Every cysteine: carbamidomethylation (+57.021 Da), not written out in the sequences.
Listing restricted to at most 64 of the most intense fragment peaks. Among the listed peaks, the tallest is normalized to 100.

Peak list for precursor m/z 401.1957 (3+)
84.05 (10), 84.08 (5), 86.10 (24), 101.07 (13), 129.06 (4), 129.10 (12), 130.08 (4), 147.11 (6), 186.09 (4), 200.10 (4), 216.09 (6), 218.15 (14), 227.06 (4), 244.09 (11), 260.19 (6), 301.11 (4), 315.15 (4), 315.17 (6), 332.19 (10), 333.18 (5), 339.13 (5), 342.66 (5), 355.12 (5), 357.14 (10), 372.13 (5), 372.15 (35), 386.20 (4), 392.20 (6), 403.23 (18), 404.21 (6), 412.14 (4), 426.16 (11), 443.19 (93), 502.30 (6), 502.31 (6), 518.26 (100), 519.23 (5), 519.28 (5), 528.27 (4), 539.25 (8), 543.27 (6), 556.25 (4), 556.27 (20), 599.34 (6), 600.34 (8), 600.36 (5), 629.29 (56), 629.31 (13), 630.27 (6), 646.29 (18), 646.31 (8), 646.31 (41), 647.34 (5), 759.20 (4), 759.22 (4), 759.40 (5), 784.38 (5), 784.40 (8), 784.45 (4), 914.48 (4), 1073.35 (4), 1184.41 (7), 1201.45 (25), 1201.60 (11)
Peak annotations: [(218.15, "y2"), (332.19, "y3"), (403.23, "y4"), (518.26, "y5"), (646.31, "y6"), (759.40, "y7"), (244.09, "b2"), (372.15, "b3"), (443.19, "b4"), (556.27, "b5"), (129.10, "y1-H2O"), (315.17, "y3-NH3"), (386.20, "y4-NH3"), (629.29, "y6-NH3"), (315.15, "y6-NH3++"), (227.06, "b2-NH3"), (355.12, "b3-NH3"), (426.16, "b4-NH3"), (539.25, "b5-NH3"), (216.09, "a2"), (186.09, "internal AN"), (200.10, "internal QA"), (84.08, "immonium K-NH3"), (86.10, "immonium L/I"), (101.07, "immonium Q")]
Assignment: NEQALQDANAK
Match probability: 99%
Molecular formula: C48H80N16O20; Calculated monoisotopic mass: 1200.5735 Da; Share of listed intensity explained: 66%; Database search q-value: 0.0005; Protein match: C4-type zinc ribbon domain-containing protein (HGK51_04675, A0ABD7CCL2); Location: 63-73; Protein's organism: Helicobacter pylori; Neutral mass: 1200.565 Da; Order not fixed by the main ion series: N1-E2, A10-K11

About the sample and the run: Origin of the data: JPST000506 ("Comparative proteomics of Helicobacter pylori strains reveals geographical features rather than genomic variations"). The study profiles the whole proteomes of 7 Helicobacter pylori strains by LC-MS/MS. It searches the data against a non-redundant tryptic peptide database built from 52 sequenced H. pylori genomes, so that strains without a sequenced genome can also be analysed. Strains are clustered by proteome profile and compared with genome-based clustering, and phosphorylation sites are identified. The sample: organism: Helicobacter pylori. Peptides were produced with trypsin as the protease.